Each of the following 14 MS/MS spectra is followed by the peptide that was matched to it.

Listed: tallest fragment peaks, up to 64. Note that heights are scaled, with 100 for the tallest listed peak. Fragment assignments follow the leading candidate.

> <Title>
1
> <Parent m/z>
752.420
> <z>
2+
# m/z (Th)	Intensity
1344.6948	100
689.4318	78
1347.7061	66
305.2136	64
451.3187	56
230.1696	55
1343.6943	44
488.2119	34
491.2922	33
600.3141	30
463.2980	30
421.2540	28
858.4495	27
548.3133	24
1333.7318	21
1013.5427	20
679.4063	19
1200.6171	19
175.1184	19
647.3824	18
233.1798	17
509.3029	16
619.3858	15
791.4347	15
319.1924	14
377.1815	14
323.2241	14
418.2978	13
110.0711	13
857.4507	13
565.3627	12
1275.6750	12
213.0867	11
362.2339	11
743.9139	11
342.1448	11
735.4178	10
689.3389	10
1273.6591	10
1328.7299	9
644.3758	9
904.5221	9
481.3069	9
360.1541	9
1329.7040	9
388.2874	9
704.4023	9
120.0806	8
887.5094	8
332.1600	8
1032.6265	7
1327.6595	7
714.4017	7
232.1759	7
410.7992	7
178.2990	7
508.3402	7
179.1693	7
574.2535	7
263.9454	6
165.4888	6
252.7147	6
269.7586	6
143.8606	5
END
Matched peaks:
451.3187 y1 +K[+304.2071]
600.3141 y2 +C[+45.9877]
857.4507 y5 +GSI
1013.5427 y7 +GV
491.2922 b1 +[+304.2071]-W
548.3133 b2 +G
647.3824 b3 +V
704.4023 b4 +G
791.4347 b5 +S
904.5221 b6 +I
463.2980 a1
619.3858 a3
305.2136 tag ion
Candidates, best first:
1. [+304.2071]-WGVGSIC[+45.9877]K[+304.2071], probability 90%

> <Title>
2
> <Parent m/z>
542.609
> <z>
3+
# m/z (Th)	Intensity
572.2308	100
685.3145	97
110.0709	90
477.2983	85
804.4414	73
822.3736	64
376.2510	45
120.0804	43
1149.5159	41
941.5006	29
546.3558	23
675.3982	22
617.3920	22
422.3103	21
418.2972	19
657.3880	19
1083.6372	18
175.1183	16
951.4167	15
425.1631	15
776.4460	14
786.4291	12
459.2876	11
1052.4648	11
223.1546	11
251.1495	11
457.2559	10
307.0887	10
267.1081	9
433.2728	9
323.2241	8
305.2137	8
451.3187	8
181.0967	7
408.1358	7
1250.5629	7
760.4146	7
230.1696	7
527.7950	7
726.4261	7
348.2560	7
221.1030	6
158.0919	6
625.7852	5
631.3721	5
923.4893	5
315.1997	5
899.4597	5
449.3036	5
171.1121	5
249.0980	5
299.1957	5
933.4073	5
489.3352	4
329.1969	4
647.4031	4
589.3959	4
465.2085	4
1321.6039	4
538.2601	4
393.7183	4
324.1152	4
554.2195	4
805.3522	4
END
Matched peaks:
175.1183 y1 +R
324.1152 y2 +C[+45.9877]
425.1631 y3 +T
572.2308 y4 +F
685.3145 y5 +L
822.3736 y6 +H
951.4167 y7 +E
1052.4648 y8 +T
1149.5159 y9 +P
1250.5629 y10 +T
625.7852 y10²⁺
376.2510 b1 +[+304.2071]-A
477.2983 b2 +T
675.3982 b4 +PT
804.4414 b5 +E
941.5006 b6 +H
527.7950 b7²⁺ +L
158.0919 y1-NH3
307.0887 y2-NH3
408.1358 y3-NH3
554.2195 y4-H2O
805.3522 y6-NH3
933.4073 y7-H2O
459.2876 b2-H2O
657.3880 b4-H2O
786.4291 b5-H2O
923.4893 b6-H2O
348.2560 a1
449.3036 a2
546.3558 a3
647.4031 a4
776.4460 a5
223.1546 internal HL-CO
249.0980 internal EH-H2O
251.1495 internal HL
267.1081 internal EH
465.2085 internal PTEH
110.0709 Imm-H
120.0804 Imm-F
305.2137 tag ion
Candidates, best first:
1. [+304.2071]-ATPTEHLFTC[+45.9877]R, probability 90%

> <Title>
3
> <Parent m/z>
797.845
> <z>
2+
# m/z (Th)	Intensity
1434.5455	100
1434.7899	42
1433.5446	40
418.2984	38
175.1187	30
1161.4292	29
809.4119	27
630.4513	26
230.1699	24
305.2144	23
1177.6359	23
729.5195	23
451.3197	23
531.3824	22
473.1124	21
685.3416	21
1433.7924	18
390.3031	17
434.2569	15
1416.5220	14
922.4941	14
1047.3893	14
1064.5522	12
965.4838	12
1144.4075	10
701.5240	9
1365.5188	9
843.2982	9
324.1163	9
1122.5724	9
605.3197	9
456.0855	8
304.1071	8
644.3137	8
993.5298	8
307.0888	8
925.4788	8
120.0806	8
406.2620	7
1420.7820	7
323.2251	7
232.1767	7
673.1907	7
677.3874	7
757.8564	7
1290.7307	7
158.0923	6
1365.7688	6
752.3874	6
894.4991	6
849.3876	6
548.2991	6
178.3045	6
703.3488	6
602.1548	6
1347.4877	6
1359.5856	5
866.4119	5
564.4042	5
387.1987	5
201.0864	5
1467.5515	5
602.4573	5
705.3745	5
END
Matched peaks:
175.1187 y1 +R
324.1163 y2 +C[+45.9877]
473.1124 y3 +C[+45.9877]
602.1548 y4 +E
673.1907 y5 +A
843.2982 y7 +GL
1047.3893 y9 +GF
1161.4292 y10 +N
434.2569 b1 +[+304.2071]-E
548.2991 b2 +N
605.3197 b3 +G
752.3874 b4 +F
809.4119 b5 +G
922.4941 b6 +L
993.5298 b7 +A
1122.5724 b8 +E
158.0923 y1-NH3
307.0888 y2-NH3
456.0855 y3-NH3
1144.4075 y10-NH3
406.2620 a1
894.4991 a6
120.0806 Imm-F
305.2144 tag ion
Candidates, best first:
1. [+304.2071]-ENGFGLAEC[+45.9877]C[+45.9877]R, probability 90%

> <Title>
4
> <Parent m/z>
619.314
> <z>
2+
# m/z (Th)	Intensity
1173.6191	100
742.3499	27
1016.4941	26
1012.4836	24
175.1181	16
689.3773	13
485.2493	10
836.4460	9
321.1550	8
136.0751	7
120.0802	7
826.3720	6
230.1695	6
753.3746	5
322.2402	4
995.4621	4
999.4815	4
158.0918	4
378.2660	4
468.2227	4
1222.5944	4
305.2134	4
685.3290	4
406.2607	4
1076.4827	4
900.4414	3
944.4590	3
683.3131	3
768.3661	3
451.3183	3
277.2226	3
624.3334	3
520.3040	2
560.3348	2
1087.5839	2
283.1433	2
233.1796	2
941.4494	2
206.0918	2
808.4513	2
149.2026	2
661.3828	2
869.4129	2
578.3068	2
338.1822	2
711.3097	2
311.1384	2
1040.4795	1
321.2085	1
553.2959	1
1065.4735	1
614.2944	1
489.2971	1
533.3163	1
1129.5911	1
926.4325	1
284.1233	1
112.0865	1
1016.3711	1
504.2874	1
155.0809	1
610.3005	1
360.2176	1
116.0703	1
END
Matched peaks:
175.1181 y1 +R
338.1822 y2 +Y
485.2493 y3 +F
614.2944 y4 +E
685.3290 y5 +A
406.2607 b1 +(+304.21)-T
553.2959 b2 +M(+15.99)
624.3334 b3 +A
753.3746 b4 +E
900.4414 b5 +F
158.0918 y1-NH3
321.1550 y2-NH3
468.2227 y3-NH3
768.3661 y6-CH4SO
489.2971 b2-CH4SO
560.3348 b3-CH4SO
689.3773 b4-CH4SO
836.4460 b5-CH4SO
378.2660 a1
112.0865 Imm-R-NH3
120.0802 Imm-F
136.0751 Imm-Y
305.2134 tag ion
Candidates, best first:
1. (+304.21)-TM(+15.99)AEFYR, probability 99%

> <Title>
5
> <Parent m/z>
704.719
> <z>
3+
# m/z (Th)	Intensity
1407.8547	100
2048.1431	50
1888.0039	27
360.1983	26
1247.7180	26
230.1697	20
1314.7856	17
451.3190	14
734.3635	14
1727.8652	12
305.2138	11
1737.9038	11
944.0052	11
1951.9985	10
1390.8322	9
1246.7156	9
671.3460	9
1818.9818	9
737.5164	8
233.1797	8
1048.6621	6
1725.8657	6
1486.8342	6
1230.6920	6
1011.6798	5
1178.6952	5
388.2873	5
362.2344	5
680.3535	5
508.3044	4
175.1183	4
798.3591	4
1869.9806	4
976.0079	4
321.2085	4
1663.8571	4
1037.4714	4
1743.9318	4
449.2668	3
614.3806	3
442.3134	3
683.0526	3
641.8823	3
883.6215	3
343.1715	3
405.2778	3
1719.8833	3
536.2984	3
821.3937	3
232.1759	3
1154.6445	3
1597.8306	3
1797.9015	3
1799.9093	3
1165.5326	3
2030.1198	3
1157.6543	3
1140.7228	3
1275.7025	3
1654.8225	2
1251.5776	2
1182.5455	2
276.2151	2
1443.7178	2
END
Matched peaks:
451.3190 y1 +K(+304.21)
883.6215 y2 +K(+304.21)
442.3134 y2²⁺
1011.6798 y3 +Q
1140.7228 y4 +E
614.3806 y5²⁺ +S
1314.7856 y6 +S
362.2344 b1 +(+304.21)-G
449.2668 b2 +S
536.2984 b3 +S
798.3591 b5 +M(+15.99)D
734.3635 b5-CH4SO
821.3937 b6-CH4SO
1037.4714 b8-CH4SO
1165.5326 b9-CH4SO
1597.8306 b10-CH4SO
508.3044 a3
305.2138 tag ion
Candidates, best first:
1. (+304.21)-GSSM(+15.99)DSSEQK(+304.21)K(+304.21), probability 90%

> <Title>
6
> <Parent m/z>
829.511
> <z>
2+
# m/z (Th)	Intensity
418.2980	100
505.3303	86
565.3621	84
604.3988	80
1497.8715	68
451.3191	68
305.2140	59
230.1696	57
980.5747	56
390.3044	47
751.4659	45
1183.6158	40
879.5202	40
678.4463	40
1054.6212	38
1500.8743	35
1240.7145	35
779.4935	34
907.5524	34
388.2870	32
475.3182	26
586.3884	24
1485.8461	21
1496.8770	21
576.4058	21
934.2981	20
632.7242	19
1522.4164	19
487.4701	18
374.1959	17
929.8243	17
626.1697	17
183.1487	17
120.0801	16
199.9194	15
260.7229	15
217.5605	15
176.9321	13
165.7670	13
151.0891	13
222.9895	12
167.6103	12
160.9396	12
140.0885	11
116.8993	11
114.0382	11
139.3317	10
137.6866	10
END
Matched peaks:
451.3191 y1 +K(+304.21)
565.3621 y2 +N
678.4463 y3 +I
779.4935 y4 +T
907.5524 y5 +Q
1054.6212 y6 +F
1240.7145 y8 +SV
418.2980 b1 +(+304.21)-L
505.3303 b2 +S
604.3988 b3 +V
751.4659 b4 +F
879.5202 b5 +Q
980.5747 b6 +T
586.3884 b3-H2O
390.3044 a1
576.4058 a3
120.0801 Imm-F
305.2140 tag ion
Candidates, best first:
1. (+304.21)-LSVFQTINK(+304.21), probability 99%

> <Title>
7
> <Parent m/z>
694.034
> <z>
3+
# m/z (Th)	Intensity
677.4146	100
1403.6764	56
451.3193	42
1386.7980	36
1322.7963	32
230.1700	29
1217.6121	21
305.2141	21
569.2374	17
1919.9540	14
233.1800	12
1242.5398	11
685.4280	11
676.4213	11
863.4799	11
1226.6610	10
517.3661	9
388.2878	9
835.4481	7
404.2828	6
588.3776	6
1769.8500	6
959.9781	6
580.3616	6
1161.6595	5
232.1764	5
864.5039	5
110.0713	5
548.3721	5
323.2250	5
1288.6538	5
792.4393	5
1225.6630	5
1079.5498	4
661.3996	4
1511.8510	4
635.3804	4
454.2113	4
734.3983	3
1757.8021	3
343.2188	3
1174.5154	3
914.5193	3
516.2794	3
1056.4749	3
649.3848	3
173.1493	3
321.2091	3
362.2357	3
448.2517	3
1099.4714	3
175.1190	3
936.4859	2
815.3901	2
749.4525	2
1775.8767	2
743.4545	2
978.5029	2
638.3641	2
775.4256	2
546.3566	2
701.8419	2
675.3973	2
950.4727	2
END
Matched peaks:
451.3193 y1 +K[+304.2071]
580.3616 y2 +E
677.4146 y3 +P
792.4393 y4 +D
863.4799 y5 +A
978.5029 y6 +D
1079.5498 y7 +T
1511.8510 y8 +K[+304.2071]
454.2113 b1 +[+304.2071]-C[+45.9877]
569.2374 b2 +D
1217.6121 b5 +K[+304.2071]TD
1288.6538 b6 +A
1403.6764 b7 +D
815.3901 b9²⁺ +PE
649.3848 internal DK[+304.2071]T
305.2141 tag ion
Candidates, best first:
1. [+304.2071]-C[+45.9877]DK[+304.2071]TDADPEK[+304.2071], probability 90%

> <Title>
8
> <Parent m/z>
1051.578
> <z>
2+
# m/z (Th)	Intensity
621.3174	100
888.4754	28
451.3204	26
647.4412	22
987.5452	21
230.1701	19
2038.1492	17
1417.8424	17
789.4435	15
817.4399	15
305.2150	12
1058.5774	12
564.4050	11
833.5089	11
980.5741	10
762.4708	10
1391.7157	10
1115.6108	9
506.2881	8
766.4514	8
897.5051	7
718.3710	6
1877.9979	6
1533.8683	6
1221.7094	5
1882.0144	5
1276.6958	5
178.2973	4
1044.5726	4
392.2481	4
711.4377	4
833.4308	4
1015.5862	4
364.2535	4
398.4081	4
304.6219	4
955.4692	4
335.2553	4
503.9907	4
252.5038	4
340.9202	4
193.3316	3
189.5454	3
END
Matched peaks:
451.3204 y1 +K(+304.21)
564.4050 y2 +L
711.4377 y3 +M(+15.99)
897.5051 y5 +AD
1044.5726 y6 +F
1115.6108 y7 +A
392.2481 b1 +(+304.21)-S
506.2881 b2 +N
621.3174 b3 +D
718.3710 b4 +P
817.4399 b5 +V
888.4754 b6 +A
987.5452 b7 +V
1058.5774 b8 +A
1276.6958 b10 +FA
1391.7157 b11 +D
647.4412 y3-CH4SO
762.4708 y4-CH4SO
833.5089 y5-CH4SO
980.5741 y6-CH4SO
1417.8424 y11-CH4SO
364.2535 a1
789.4435 a5
305.2150 tag ion
Candidates, best first:
1. (+304.21)-SNDPVAVAFADM(+15.99)LK(+304.21), probability 99%

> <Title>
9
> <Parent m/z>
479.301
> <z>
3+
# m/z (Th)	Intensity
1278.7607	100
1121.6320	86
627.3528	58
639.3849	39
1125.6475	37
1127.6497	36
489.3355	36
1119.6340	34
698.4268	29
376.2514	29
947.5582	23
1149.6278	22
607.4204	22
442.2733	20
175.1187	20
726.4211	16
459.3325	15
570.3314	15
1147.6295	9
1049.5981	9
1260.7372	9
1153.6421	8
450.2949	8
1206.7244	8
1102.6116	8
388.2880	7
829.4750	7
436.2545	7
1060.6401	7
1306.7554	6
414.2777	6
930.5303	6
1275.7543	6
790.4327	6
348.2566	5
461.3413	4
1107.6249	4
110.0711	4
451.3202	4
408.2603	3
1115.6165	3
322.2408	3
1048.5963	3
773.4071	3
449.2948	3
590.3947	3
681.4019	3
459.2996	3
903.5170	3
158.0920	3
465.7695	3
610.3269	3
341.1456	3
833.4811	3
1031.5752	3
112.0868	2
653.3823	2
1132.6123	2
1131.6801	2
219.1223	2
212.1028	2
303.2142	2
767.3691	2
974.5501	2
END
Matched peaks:
175.1187 y1 +R
607.4204 y2 +K(+304.21)
947.5582 y5 +PNE
1060.6401 y6 +L
376.2514 b1 +(+304.21)-A
489.3355 b2 +L
829.4750 b5 +PNE
158.0920 y1-NH3
590.3947 y2-NH3
833.4811 y4-NH3
930.5303 y5-NH3
465.7695 y5-NH3²⁺
348.2566 a1
461.3413 a2
341.1456 internal PNE
112.0868 Imm-R-NH3
Candidates, best first:
1. (+304.21)-ALPNEK(+304.21)R, probability 95%

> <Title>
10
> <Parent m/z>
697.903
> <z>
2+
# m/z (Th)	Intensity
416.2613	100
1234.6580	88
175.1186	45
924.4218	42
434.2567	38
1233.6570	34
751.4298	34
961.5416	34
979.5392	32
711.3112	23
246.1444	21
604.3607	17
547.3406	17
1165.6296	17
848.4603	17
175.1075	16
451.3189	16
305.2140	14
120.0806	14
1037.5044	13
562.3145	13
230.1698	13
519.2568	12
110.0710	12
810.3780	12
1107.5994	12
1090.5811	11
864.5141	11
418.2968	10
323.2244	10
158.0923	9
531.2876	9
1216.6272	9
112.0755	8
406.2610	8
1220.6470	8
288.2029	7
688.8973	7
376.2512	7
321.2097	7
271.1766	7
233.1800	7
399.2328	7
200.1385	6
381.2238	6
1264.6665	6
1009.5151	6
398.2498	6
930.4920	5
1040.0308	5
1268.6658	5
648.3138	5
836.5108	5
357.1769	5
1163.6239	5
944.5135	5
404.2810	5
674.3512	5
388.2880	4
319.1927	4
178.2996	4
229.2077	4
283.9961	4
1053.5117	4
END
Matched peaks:
175.1186 y1 +R
288.2029 y2 +L
416.2613 y3 +Q
531.2876 y4 +D
848.4603 y7 +GFL
961.5416 y8 +L
434.2567 b1 +(+304.21)-E
547.3406 b2 +L
604.3607 b3 +G
751.4298 b4 +F
864.5141 b5 +L
979.5392 b6 +D
1107.5994 b7 +Q
158.0923 y1-NH3
271.1766 y2-NH3
398.2498 y3-H2O
399.2328 y3-NH3
944.5135 y8-NH3
1090.5811 b7-NH3
406.2610 a1
688.8973 precursor-H2O²⁺
357.1769 internal LDQ
120.0806 Imm-F
305.2140 tag ion
Candidates, best first:
1. (+304.21)-ELGFLDQLR, probability 99%

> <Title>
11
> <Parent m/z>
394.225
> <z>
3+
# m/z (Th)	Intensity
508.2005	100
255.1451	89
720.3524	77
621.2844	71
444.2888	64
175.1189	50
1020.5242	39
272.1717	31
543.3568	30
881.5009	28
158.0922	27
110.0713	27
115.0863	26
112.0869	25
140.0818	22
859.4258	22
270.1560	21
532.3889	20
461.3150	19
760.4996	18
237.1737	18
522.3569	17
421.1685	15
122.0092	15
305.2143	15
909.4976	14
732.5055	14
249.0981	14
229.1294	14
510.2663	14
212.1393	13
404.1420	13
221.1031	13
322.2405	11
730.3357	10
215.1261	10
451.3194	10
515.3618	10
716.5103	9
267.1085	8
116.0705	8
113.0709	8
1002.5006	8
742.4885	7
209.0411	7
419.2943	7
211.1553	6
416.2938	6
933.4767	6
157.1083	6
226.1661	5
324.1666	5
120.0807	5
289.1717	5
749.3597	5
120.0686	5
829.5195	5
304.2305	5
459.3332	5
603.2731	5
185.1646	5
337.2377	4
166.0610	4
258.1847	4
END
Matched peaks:
175.1189 y1 +R
272.1717 y2 +P
421.1685 y3 +C[+45.9877]
508.2005 y4 +S
621.2844 y5 +L
720.3524 y6 +V
461.3150 b1 +[+304.2071]-R
337.2377 b3²⁺ +VL
760.4996 b4 +S
909.4976 b5 +C[+45.9877]
157.1083 y1-H2O
158.0922 y1-NH3
255.1451 y2-NH3
404.1420 y3-NH3
603.2731 y5-H2O
543.3568 b2-NH3
742.4885 b4-H2O
532.3889 a2
732.5055 a4
881.5009 a5
112.0869 Imm-R-NH3
305.2143 tag ion
Candidates, best first:
1. [+304.2071]-RVLSC[+45.9877]PR, probability 90%

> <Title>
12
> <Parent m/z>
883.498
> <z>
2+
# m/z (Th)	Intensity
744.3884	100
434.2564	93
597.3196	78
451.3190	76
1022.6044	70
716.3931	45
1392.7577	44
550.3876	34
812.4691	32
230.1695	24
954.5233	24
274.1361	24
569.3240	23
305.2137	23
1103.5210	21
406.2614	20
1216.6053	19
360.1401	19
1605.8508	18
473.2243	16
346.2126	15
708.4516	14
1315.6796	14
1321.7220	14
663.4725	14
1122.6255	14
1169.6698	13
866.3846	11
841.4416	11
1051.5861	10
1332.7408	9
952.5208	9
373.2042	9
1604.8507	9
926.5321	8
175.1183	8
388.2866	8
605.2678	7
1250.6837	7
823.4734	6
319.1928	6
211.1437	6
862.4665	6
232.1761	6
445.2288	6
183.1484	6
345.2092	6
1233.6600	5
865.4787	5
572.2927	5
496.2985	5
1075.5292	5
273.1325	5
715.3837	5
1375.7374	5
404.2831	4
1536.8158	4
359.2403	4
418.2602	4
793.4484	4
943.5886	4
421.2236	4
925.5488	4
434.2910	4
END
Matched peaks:
451.3190 y1 +K[+304.2071]
550.3876 y2 +V
663.4725 y3 +L
812.4691 y4 +C[+45.9877]
925.5488 y5 +I
1022.6044 y6 +P
1169.6698 y7 +F
1332.7408 y8 +Y
434.2564 b1 +[+304.2071]-E
597.3196 b2 +Y
744.3884 b3 +F
841.4416 b4 +P
954.5233 b5 +I
1103.5210 b6 +C[+45.9877]
1216.6053 b7 +L
1315.6796 b8 +V
434.2910 y1-NH3
406.2614 a1
569.3240 a2
716.3931 a3
926.5321 a5
1075.5292 a6
183.1484 internal PI-CO
211.1437 internal PI
360.1401 internal PIC[+45.9877]
473.2243 internal PIC[+45.9877]L
572.2927 internal PIC[+45.9877]LV
305.2137 tag ion
Candidates, best first:
1. [+304.2071]-EYFPIC[+45.9877]LVK[+304.2071], probability 90%

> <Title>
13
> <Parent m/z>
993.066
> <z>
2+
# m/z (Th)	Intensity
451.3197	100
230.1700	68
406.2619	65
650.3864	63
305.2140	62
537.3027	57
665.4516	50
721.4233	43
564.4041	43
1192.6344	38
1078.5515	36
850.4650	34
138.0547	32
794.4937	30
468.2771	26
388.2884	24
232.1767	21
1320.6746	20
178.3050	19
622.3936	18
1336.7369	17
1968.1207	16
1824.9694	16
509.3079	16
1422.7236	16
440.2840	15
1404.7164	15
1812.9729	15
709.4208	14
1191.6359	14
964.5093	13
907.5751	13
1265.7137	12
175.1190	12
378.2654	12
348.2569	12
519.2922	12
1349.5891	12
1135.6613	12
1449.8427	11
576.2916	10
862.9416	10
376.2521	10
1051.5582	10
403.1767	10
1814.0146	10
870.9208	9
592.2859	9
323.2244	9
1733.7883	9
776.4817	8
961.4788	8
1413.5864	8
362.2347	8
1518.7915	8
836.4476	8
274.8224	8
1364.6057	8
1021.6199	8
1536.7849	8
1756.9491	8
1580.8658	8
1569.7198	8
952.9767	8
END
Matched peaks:
451.3197 y1 +K(+304.21)
564.4041 y2 +L
665.4516 y3 +T
794.4937 y4 +E
907.5751 y5 +L
1021.6199 y6 +N
1135.6613 y7 +N
406.2619 b1 +(+304.21)-T
537.3027 b2 +M
650.3864 b3 +L
721.4233 b4 +A
850.4650 b5 +E
964.5093 b6 +N
1078.5515 b7 +N
1191.6359 b8 +L
1320.6746 b9 +E
776.4817 y4-H2O
519.2922 b2-H2O
378.2654 a1
509.3079 a2
622.3936 a3
305.2140 tag ion
Candidates, best first:
1. (+304.21)-TMLAENNLETLK(+304.21), probability 99%

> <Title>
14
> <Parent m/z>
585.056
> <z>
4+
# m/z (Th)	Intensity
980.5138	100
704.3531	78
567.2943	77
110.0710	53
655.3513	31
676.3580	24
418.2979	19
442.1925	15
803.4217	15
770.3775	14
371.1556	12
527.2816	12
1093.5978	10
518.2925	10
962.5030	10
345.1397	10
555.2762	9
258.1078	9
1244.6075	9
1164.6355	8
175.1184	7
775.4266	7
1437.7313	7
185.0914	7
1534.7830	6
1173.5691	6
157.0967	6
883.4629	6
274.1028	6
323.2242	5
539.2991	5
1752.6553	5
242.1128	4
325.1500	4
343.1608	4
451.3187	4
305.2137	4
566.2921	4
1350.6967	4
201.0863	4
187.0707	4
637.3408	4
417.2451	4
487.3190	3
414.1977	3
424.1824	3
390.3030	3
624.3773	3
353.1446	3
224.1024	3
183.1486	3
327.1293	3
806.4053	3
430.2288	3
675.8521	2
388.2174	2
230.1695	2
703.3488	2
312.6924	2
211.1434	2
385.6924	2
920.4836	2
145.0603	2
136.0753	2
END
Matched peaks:
175.1184 y1 +R
417.2451 y3 +LE
518.2925 y4 +T
655.3513 y5 +H
770.3775 y6 +D
385.6924 y6²⁺
883.4629 y7 +L
980.5138 y8 +P
1093.5978 y9 +L
1164.6355 y10 +A
1350.6967 y12 +GE
675.8521 y12²⁺
1437.7313 y13 +S
1534.7830 y14 +P
418.2979 b1 +[+304.2071]-L
567.2943 b2 +C[+45.9877]
704.3531 b3 +H
803.4217 b4 +V
1173.5691 b8
1244.6075 b9 +A
637.3408 y5-H2O
962.5030 y8-H2O
390.3030 a1
539.2991 a2
676.3580 a3
775.4266 a4
145.0603 internal SG
157.0967 internal PS-CO
183.1486 internal LP-CO
185.0914 internal PS
187.0707 internal GE
201.0863 internal EA
211.1434 internal LP
224.1024 internal PSG-H2O
242.1128 internal PSG
258.1078 internal GEA
274.1028 internal SGE
345.1397 internal SGEA
371.1556 internal PSGE
442.1925 internal PSGEA
555.2762 internal PSGEAL
110.0710 Imm-H
305.2137 tag ion
Candidates, best first:
1. [+304.2071]-LC[+45.9877]HVPSGEALPLDHTLER, probability 90%

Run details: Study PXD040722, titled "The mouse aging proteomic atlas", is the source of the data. Species of origin: Mus musculus. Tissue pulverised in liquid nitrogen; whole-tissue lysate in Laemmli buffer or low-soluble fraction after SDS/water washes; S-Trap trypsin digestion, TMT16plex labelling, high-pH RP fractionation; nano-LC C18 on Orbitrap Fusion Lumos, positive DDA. Proteolytic enzyme: trypsin. Measured on Orbitrap Fusion Lumos.